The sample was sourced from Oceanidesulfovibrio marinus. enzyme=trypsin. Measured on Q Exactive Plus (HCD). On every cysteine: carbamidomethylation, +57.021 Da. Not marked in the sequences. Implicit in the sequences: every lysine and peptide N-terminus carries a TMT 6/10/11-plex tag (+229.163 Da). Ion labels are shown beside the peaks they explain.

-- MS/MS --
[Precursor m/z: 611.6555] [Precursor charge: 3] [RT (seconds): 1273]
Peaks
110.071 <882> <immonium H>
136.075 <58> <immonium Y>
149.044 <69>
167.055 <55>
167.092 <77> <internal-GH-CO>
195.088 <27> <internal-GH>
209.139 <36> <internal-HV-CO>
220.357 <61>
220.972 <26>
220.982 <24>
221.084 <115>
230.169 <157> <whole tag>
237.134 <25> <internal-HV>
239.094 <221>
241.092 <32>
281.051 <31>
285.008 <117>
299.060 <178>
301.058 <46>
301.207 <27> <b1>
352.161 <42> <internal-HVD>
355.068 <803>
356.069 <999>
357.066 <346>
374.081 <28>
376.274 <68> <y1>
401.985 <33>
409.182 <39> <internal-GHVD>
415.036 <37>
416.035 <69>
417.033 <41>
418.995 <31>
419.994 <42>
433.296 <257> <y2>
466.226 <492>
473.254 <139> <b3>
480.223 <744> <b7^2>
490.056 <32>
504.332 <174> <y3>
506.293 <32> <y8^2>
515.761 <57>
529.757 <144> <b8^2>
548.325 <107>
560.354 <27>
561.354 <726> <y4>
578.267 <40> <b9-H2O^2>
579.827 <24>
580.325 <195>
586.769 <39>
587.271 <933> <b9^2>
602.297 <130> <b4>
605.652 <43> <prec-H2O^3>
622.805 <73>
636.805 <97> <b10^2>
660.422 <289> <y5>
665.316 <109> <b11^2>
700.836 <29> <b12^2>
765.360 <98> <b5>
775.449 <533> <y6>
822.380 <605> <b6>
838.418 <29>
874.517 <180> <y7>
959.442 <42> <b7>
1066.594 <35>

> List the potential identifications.
AGDEYGHVDVGAGK
Confidence: 99%

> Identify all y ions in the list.
y1, y2, y3, y4, y5, y6, y7 and y8.

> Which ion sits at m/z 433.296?
That's y2 at m/z 433.296, in other words the last 2 residues (GK), charge 1+.